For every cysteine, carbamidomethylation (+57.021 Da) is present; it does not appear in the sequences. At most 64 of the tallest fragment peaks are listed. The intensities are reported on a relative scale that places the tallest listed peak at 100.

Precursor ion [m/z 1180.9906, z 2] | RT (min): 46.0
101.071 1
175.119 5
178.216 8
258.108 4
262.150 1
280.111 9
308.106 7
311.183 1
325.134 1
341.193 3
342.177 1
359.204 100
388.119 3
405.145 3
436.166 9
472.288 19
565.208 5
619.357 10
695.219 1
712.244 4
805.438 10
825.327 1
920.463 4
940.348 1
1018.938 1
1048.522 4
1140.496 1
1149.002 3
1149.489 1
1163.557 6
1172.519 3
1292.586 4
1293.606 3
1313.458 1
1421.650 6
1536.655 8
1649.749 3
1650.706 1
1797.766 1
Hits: {"CFQEM[Oxidation]LDEEDQDWFIPSR": "almost certain, 99%"}
Modified residues: oxidation on M5 | Formula: C102H145N25O36S2 | Monoisotopic mass: 2359.9725 Da | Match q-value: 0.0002 | Observed mass: 2359.967 Da
Annotated peaks: 175.119 [y1] | 262.150 [y2] | 359.204 [y3] | 472.288 [y4] | 619.357 [y5] | 805.438 [y6] | 920.463 [y7] | 1048.522 [y8] | 1163.557 [y9] | 1292.586 [y10] | 1421.650 [y11] | 1536.655 [y12] | 1649.749 [y13] | 308.106 [b2] | 436.166 [b3] | 565.208 [b4] | 712.244 [b5] | 825.327 [b6] | 940.348 [b7] | 1313.458 [b10] | 341.193 [y3-H2O] | 342.177 [y3-NH3] | 1018.938 [y16-NH3(2+)] | 695.219 [b5-NH3] | 280.111 [a2] | 1149.002 [p-CH4SO(2+)] | 258.108 [int. QE] | 405.145 [int. QEM[Oxidation]] | 101.071 [imm. Q] | 1149.489 [p-CH4SO(2+) 13C] | 1293.606 [y10 13C]

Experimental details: Sample details: run type: standard; material: synthetic tryptic peptide pool. Spectra were recorded on Orbitrap Fusion ETD using HCD fragmentation. Sample: chemically synthesised peptides.